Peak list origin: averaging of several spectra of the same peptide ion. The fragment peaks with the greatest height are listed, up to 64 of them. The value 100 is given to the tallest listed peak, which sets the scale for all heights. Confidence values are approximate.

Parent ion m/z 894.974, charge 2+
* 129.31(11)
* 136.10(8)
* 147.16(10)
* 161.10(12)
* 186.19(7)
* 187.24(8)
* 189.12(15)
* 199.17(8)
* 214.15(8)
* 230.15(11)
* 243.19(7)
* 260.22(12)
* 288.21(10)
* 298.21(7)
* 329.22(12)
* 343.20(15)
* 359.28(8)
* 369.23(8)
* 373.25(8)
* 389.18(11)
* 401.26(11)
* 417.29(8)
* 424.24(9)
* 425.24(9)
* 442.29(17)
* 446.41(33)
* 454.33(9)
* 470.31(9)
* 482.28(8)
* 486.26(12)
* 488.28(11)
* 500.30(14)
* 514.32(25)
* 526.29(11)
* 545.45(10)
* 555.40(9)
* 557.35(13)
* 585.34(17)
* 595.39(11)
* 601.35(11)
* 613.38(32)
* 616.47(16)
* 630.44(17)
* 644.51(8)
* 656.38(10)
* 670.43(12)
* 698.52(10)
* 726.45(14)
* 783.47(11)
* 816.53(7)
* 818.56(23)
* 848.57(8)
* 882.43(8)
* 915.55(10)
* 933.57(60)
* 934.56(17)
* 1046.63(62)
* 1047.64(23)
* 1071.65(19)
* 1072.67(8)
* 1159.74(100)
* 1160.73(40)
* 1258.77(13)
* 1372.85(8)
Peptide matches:
- GMLDNVLIDSDAVSVLK - 99%
Modifications: none; Share of listed intensity explained: 59%; Residues whose order the peaks leave open: G1-M2, L3-D4, S10-D11
Marked peaks: 147.16 -> y1 +K, 260.22 -> y2 +L, 359.28 -> y3 +V, 446.41 -> y4 +S, 545.45 -> y5 +V, 616.47 -> y6 +A, 818.56 -> y8 +SD, 933.57 -> y9 +D, 1046.63 -> y10 +I, 1159.74 -> y11 +L, 1258.77 -> y12 +V, 1372.85 -> y13 +N, 189.12 -> b2 +GM, 417.29 -> b4 +LD, 630.44 -> b6 +NV, 243.19 -> y2-NH3, 915.55 -> y9-H2O, 514.32 -> b5-NH3, 613.38 -> b6-NH3, 726.45 -> b7-NH3, 161.10 -> a2, 389.18 -> a4, 934.56 -> y9 13C, 1047.64 -> y10 13C, 1160.73 -> y11 13C

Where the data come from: Sampled organism(s): Zea mays. Fragmentation: HCD. Low-resolution MS/MS; allow 0.5 m/z on fragment masses.